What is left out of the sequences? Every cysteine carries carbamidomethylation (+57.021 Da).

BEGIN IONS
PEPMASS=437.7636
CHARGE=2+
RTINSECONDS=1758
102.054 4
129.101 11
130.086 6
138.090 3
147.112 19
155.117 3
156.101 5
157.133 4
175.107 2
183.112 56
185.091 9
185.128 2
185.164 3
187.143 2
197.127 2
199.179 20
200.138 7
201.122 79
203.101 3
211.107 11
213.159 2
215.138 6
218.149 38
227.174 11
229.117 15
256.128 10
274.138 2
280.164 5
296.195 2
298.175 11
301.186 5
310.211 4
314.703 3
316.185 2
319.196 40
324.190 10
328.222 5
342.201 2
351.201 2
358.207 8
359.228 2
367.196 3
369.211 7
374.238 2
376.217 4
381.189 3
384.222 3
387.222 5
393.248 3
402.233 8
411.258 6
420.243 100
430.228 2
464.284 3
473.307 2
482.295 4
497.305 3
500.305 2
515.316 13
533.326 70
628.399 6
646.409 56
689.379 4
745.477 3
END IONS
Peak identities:
m/z 147.11: y1
m/z 218.15: y2
m/z 319.20: y3
m/z 420.24: y4
m/z 533.33: y5
m/z 646.41: y6
m/z 745.48: y7
m/z 229.12: b2
m/z 342.20: b3
m/z 129.10: y1-18
m/z 130.09: y1-17
m/z 200.14: y2-18
m/z 301.19: y3-18
m/z 402.23: y4-18
m/z 515.32: y5-18
m/z 628.40: y6-18
m/z 314.70: y6-18^2
m/z 211.11: b2-18
m/z 324.19: b3-18
m/z 102.05: a1
m/z 201.12: a2
m/z 175.11: int. TT-28
m/z 185.09: int. TT-18
m/z 185.16: int. VL-28
m/z 187.14: int. LT-28
m/z 197.13: int. LT-18
m/z 199.18: int. LL-28
m/z 203.10: int. TT
m/z 213.16: int. VL
m/z 215.14: int. LT
m/z 227.17: int. LL
m/z 256.13: int. TTA-18
m/z 274.14: int. TTA
m/z 298.18: int. LTT-18
m/z 310.21: int. LLT-18
m/z 316.19: int. LTT
m/z 328.22: int. LLT
m/z 387.22: int. LTTA
Sequence: EVLLTTAK (confident, 99%)
Modified residues: none
Chemical formula: C39H71N9O13
Calculated monoisotopic mass: 873.5171 Da
Precursor error: -5.1 ppm
Share of listed intensity explained: 81%
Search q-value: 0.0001
Source protein: Diacylglycerol kinase zeta (Dgkz, Q80UP3)
Taxon: Mus musculus
Neutral mass: 873.513 Da

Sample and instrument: The sample originates from Mus musculus. Experimental condition: material: neutrophils; treatment: fMLP; bait GST-Rac1-G15A; extract: GST-Rac1-G15A pull-down, high-pH reversed-phase fractions. The protease here was trypsin. Which instrument and fragmentation? Orbitrap Fusion Lumos and HCD.